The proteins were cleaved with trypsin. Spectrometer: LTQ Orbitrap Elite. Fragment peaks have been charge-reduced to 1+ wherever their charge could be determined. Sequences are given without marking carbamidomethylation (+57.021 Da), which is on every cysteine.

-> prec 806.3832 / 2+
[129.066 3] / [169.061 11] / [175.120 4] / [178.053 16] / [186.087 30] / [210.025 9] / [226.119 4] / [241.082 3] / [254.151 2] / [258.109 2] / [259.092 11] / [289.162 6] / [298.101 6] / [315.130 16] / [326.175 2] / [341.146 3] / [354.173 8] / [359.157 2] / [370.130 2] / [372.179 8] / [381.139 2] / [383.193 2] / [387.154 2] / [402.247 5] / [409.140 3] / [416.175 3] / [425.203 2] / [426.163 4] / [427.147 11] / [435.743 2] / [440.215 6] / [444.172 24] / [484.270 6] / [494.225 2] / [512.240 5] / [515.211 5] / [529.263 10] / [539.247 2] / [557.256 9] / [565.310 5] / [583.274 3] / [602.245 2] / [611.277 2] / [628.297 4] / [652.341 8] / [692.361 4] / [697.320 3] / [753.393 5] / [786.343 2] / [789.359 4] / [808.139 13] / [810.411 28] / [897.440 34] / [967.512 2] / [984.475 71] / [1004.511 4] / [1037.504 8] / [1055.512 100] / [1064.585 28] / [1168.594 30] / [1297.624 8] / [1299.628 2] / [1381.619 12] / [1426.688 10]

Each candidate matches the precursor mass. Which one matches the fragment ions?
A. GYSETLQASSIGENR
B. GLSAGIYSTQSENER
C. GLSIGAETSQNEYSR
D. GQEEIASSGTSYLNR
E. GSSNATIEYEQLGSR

Answer: D
b and y ions matched in the spectrum: 2 for A, 1 for B, 1 for C, 17 for D and 1 for E.

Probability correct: 0.99
Peak identities: b(2)-NH3 (169.06); y(1) (175.12); b(2) (186.09); internal EE-H2O (241.08); internal QE (258.11); internal EE (259.09); y(2) (289.16); b(3)-NH3 (298.10); b(3) (315.13); internal EEI (372.18); internal QEE (387.15); y(3) (402.25); a(4) (416.18); b(4)-H2O (426.16); b(4)-NH3 (427.15); y(8)-H2O(2+) (440.22); b(4) (444.17); a(5) (529.26); b(5)-H2O (539.25); b(5) (557.26); y(4) (565.31); b(6) (628.30); y(5) (652.34); b(7)-H2O (697.32); y(6) (753.39); y(7) (810.41); y(8) (897.44); y(9) (984.48); y(10)-H2O (1037.50); y(10) (1055.51); y(11) (1168.59); y(13) (1426.69)